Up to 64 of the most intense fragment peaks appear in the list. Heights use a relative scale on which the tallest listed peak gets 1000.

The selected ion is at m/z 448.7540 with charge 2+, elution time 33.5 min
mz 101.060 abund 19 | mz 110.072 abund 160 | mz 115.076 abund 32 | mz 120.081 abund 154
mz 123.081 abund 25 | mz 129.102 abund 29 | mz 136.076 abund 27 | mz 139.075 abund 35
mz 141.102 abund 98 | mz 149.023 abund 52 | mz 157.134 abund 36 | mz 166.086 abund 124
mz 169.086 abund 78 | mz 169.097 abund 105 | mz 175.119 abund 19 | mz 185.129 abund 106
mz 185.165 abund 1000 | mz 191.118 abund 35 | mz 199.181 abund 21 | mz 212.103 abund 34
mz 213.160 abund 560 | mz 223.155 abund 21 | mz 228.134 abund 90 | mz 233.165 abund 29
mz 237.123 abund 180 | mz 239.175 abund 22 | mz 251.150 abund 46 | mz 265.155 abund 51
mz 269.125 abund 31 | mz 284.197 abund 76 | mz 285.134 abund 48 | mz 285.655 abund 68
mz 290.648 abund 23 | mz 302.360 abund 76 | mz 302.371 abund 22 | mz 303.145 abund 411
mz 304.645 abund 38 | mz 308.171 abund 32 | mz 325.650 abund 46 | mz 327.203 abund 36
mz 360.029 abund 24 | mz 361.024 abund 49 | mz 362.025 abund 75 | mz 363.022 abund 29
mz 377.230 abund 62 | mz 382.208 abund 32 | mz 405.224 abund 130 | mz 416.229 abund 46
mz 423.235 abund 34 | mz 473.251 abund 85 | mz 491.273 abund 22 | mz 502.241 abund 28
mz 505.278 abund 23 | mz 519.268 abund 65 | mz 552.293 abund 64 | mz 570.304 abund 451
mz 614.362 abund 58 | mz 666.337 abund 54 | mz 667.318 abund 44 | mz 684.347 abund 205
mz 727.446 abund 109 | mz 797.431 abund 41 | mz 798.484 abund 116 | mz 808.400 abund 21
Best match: VLNPGLHF
Chance of being right: 99%
Competing matches: n/a
Mods: none | Monoisotopic mass: 895.4916 Da | Neutral mass: 895.493 Da | Cleavage: one end was not made by the enzyme | Residues whose order the peaks leave open: none
Assigned peaks:
mz 101.060 abund 19 ? | mz 110.072 abund 160 imm H | mz 115.076 abund 32 ? | mz 120.081 abund 154 imm F
mz 123.081 abund 25 ? | mz 129.102 abund 29 ? | mz 136.076 abund 27 ? | mz 139.075 abund 35 ?
mz 141.102 abund 98 ? | mz 149.023 abund 52 ? | mz 157.134 abund 36 ? | mz 166.086 abund 124 y1
mz 169.086 abund 78 ? | mz 169.097 abund 105 ? | mz 175.119 abund 19 ? | mz 185.129 abund 106 ?
mz 185.165 abund 1000 a2 | mz 191.118 abund 35 ? | mz 199.181 abund 21 ? | mz 212.103 abund 34 internal-NP
mz 213.160 abund 560 b2 | mz 223.155 abund 21 internal-LH-CO | mz 228.134 abund 90 internal-LN | mz 233.165 abund 29 ?
mz 237.123 abund 180 ? | mz 239.175 abund 22 ? | mz 251.150 abund 46 internal-LH | mz 265.155 abund 51 ?
mz 269.125 abund 31 internal-NPG | mz 284.197 abund 76 ? | mz 285.134 abund 48 y2-H2O | mz 285.655 abund 68 y5++
mz 290.648 abund 23 ? | mz 302.360 abund 76 ? | mz 302.371 abund 22 ? | mz 303.145 abund 411 y2
mz 304.645 abund 38 ? | mz 308.171 abund 32 internal-GLH | mz 325.650 abund 46 ? | mz 327.203 abund 36 b3
mz 360.029 abund 24 ? | mz 361.024 abund 49 ? | mz 362.025 abund 75 ? | mz 363.022 abund 29 ?
mz 377.230 abund 62 ? | mz 382.208 abund 32 internal-LNPG | mz 405.224 abund 130 internal-PGLH | mz 416.229 abund 46 y3
mz 423.235 abund 34 ? | mz 473.251 abund 85 y4 | mz 491.273 abund 22 ? | mz 502.241 abund 28 ?
mz 505.278 abund 23 ? | mz 519.268 abund 65 ? | mz 552.293 abund 64 ? | mz 570.304 abund 451 y5
mz 614.362 abund 58 ? | mz 666.337 abund 54 ? | mz 667.318 abund 44 y6-NH3 | mz 684.347 abund 205 y6
mz 727.446 abund 109 ? | mz 797.431 abund 41 y7 | mz 798.484 abund 116 ? | mz 808.400 abund 21 ?

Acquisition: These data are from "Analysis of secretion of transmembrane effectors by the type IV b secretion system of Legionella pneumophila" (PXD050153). Sample origin: Legionella pneumophila. The proteins were cleaved with trypsin. MS/MS on Q Exactive, fragmentation by HCD.